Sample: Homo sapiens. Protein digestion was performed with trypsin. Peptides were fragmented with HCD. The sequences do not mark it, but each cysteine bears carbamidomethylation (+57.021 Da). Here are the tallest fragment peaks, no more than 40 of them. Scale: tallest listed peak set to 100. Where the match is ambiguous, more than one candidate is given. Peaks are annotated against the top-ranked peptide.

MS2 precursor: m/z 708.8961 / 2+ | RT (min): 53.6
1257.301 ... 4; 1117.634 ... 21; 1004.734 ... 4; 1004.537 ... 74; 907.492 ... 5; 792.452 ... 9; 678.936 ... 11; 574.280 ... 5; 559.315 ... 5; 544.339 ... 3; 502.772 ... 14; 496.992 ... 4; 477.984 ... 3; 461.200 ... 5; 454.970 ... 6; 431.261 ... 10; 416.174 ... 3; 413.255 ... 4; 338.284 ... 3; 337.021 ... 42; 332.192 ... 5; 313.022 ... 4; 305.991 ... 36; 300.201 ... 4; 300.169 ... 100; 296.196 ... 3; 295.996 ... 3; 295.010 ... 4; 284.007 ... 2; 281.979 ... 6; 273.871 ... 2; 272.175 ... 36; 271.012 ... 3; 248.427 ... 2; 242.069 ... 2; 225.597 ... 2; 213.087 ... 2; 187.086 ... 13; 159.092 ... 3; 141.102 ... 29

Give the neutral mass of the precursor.
Evaluating 2 × (m/z − 1.00728) gives 1415.778 Da.

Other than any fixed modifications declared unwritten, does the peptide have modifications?
No, nothing to report.

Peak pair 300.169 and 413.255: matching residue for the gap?
The gap comes to 113.086. The residue that fits is leucine or isoleucine (L/I), residue mass 113.084.

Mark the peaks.
y3 +NAK	332.192
y4 +V	431.261
y5 +I	544.339
y7 +TF	792.452
y8 +D	907.492
y9 +P	1004.537
y9 2+	502.772
y10 +L	1117.634
y10 2+	559.315
b2 +LW	300.169
b3 +L	413.255
a2	272.175
internal-PD	213.087
internal-PDTF	461.200
W immonium	159.092

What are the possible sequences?
LWLPDTFIVNAK, probability 99%